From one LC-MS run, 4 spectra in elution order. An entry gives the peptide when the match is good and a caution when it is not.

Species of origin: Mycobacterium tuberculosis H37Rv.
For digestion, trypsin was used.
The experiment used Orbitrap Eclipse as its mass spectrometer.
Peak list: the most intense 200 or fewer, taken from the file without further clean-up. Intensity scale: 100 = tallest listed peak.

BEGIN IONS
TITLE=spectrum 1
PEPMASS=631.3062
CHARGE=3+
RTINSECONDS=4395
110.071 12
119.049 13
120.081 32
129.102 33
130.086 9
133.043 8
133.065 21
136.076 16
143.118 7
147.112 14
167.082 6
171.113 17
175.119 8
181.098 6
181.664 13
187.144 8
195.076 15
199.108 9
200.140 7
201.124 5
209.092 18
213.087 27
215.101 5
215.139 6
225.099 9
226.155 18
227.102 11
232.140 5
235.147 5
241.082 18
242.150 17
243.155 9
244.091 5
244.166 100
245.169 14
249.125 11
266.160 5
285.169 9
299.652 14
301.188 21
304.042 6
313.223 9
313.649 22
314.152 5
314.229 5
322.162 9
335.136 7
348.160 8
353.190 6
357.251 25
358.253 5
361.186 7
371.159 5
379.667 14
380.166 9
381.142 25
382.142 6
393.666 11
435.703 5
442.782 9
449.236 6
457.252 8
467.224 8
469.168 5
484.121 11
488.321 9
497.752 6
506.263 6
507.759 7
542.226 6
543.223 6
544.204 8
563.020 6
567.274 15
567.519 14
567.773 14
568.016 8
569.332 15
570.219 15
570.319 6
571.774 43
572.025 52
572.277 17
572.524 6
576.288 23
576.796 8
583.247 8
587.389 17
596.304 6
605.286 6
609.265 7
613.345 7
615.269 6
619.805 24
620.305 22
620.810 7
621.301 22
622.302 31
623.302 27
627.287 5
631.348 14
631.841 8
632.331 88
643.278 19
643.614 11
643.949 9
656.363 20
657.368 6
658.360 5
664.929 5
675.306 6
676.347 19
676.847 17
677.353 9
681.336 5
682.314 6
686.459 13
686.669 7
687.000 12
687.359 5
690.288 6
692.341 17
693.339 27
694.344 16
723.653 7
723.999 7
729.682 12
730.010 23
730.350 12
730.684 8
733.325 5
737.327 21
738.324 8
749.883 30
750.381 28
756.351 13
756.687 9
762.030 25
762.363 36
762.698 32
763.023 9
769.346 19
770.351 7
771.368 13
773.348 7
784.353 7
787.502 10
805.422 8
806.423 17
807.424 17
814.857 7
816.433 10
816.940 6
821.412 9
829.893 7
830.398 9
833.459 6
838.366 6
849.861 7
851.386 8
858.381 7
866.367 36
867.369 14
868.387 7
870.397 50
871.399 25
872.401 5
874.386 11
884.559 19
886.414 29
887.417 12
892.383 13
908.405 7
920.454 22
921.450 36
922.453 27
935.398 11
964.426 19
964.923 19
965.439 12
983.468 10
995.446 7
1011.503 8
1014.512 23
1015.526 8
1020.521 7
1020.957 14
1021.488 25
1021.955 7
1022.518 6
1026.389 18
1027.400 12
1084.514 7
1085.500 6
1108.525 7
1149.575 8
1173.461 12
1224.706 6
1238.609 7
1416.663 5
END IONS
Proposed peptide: none found
A peptide near this m/z would explain some peaks: LGAVDLAPYEGR, 2+, precursor 630.84. Ions: b2 171.113, y1 175.119, y2 232.140, b3 242.150, y3 361.186, b6 569.332, y5 621.301, y6 692.341, y7 805.422

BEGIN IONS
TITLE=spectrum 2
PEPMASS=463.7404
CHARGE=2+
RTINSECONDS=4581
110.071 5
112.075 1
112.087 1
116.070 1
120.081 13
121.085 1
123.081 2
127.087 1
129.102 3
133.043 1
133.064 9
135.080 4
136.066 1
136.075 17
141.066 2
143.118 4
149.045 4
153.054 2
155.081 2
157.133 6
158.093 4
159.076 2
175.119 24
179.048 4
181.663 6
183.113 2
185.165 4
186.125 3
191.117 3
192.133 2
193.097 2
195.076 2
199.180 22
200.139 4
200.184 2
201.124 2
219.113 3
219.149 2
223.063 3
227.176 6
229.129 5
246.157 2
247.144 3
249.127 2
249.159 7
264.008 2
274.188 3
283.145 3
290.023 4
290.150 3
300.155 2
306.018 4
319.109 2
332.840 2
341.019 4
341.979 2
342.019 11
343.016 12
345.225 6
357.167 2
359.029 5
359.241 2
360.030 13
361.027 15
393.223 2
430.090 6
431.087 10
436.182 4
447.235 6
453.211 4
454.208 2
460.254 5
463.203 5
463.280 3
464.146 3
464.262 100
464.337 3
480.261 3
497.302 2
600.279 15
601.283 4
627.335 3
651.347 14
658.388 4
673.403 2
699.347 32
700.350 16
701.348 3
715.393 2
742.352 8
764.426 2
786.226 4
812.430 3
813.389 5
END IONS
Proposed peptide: LADFFTGR
P(correct): 75%
Next best: none
Assignments: y1 175.119, y4 480.261, y6 742.352, y7 813.389, b3 300.155, y1-NH3 158.093, a2 157.133, imm R-NH3 112.087, imm F 120.081, imm F isotope 121.085

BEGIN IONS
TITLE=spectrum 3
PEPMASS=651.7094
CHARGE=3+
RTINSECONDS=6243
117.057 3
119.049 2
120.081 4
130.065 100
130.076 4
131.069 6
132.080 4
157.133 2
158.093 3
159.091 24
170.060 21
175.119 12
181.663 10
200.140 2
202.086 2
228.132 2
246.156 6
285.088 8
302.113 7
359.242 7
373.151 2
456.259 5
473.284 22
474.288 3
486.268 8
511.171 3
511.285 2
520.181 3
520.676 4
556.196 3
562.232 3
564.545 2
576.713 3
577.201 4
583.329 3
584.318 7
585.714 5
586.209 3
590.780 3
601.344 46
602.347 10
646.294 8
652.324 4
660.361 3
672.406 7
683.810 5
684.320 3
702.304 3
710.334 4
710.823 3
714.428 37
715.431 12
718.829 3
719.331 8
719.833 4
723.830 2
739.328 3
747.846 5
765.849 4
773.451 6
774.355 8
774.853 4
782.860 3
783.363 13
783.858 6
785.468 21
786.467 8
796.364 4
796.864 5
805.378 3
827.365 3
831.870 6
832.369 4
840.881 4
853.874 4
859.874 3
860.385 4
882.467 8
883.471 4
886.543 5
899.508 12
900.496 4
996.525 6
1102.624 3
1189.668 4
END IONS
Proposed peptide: no reliable match

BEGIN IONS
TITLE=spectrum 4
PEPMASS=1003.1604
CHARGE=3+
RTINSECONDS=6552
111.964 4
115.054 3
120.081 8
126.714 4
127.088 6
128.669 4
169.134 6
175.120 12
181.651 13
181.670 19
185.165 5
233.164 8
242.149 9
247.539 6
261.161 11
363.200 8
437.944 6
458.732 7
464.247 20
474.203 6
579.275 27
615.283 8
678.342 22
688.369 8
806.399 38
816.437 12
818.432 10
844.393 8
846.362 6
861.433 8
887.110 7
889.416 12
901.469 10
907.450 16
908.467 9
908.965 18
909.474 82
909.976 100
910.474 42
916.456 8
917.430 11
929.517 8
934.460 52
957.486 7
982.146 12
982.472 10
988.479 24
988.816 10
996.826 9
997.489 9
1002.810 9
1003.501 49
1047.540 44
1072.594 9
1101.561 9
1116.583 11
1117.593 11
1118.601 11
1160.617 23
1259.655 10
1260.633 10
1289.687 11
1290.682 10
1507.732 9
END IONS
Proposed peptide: not identified